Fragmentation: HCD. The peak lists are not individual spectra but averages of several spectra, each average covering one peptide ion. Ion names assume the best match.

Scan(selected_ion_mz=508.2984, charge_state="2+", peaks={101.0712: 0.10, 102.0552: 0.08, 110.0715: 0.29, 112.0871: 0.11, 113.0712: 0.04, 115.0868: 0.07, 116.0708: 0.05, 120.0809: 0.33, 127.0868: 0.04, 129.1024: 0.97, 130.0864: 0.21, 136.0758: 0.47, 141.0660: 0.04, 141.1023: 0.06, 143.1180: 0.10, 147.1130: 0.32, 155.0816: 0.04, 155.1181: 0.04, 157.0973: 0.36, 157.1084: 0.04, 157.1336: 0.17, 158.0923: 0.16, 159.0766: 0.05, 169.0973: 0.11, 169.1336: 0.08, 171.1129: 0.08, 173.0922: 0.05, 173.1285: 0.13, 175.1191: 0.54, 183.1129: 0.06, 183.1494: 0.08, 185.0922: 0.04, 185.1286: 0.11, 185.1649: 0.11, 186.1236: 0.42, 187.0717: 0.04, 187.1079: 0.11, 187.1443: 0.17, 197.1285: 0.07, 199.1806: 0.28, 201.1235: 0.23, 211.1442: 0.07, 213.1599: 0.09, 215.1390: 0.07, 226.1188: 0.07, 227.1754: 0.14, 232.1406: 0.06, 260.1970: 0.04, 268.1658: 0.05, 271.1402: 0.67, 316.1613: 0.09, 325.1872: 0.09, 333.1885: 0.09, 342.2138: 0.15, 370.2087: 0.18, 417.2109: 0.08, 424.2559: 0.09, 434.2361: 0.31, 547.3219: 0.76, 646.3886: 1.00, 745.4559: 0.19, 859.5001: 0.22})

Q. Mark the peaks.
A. 646.39 y6, 129.10 a2, 547.32 y5, 271.14 b3, 175.12 y1, 157.10 b2, 434.24 y4, 859.50 y8, 745.46 y7, 370.21 b4, 187.14 int LT-CO, 158.09 y1-NH3, 342.21 a4, 185.16 int VL-CO, 112.09 imm R-NH3, 316.16 y3-NH3, 333.19 y3, 213.16 int VL, 417.21 y4-NH3, 215.14 int LT, 197.13 int LT-H2O, 232.14 y2, 159.08 int TG, 141.07 int TG-H2O, 157.11 y1-H2O

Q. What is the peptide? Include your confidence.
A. GVNVVLTTGR
Confidence: 99%

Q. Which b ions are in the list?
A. b2, b3 and b4.